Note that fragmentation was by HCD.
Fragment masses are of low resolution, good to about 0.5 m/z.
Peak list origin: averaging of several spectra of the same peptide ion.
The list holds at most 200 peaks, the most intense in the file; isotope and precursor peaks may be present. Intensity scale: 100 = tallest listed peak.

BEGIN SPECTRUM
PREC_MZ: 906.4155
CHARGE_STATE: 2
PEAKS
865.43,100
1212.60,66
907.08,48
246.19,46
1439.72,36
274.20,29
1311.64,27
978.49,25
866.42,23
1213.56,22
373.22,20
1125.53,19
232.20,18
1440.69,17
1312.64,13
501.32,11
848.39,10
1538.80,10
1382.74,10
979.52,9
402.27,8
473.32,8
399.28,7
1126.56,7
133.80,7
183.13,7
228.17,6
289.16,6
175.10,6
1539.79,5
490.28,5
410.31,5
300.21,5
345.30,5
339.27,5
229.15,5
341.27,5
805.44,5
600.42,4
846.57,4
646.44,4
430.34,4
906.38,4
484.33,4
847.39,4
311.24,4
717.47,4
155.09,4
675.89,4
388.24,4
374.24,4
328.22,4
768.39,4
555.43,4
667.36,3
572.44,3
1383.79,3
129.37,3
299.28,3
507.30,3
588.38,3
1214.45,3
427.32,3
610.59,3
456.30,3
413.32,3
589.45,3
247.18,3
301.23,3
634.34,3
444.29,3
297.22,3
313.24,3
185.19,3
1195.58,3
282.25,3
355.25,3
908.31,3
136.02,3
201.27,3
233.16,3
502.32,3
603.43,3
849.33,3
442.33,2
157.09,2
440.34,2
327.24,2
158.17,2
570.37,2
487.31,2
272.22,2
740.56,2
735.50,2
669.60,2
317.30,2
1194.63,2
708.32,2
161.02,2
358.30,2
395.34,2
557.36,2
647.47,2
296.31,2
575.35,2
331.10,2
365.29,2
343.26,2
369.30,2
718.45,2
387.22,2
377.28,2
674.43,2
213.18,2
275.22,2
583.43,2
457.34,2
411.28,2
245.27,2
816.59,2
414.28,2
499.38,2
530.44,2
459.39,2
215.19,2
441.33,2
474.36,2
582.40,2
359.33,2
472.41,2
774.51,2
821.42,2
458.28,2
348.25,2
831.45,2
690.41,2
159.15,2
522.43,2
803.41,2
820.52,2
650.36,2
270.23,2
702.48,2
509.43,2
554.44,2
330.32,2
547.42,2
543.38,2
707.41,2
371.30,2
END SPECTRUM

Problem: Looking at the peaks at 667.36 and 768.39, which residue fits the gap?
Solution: They sit 101.03 apart, and that matches threonine (T) (residue mass 101.05).

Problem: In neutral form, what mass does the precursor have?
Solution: The calculation (m/z − 1.00728) × 2 returns 1810.816 Da.

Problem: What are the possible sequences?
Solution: C(+57.02)LVGAVSFIPTC(+57.02)C(+57.02)DGR, probability 99%

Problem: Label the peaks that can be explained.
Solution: 865.43: y7 | 1212.60: y10 | 246.19: a2 | 1439.72: y13 | 274.20: b2 | 1311.64: y11 | 978.49: y8 | 866.42: y7 iso1 | 1213.56: y10 iso1 | 373.22: b3 | 1125.53: y9 | 232.20: y2 | 1440.69: y13 iso1 | 1312.64: y11 iso1 | 501.32: b5 | 848.39: y7-NH3 | 1538.80: y14 | 1382.74: y12 | 979.52: y8 iso1 | 402.27: a4 | 473.32: a5 | 1126.56: y9 iso1 | 175.10: y1 | 1539.79: y14 iso1 | 345.30: a3 | 600.42: b6 | 430.34: b4 | 374.24: b3 iso1 | 768.39: y6 | 667.36: y5 | 572.44: a6 | 1383.79: y12 iso1 | 507.30: y4 | 1195.58: y10-NH3 | 355.25: b3-H2O | 502.32: b5 iso1 | 849.33: y7-NH3 iso1 | 1194.63: y10-H2O

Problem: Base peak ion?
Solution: The peak at m/z 865.43 belongs to y7, i.e. the last 7 residues (PTCCDGR), charge 1+.

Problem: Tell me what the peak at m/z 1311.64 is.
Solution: m/z 1311.64 is labelled y11, which refers to the last 11 residues (VSFIPTCCDGR), charge 1+.

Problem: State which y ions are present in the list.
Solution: y1, y2, y4, y5, y6, y7, y8, y9, y10, y11, y12, y13 and y14.

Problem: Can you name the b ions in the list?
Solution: b2, b3, b4, b5 and b6.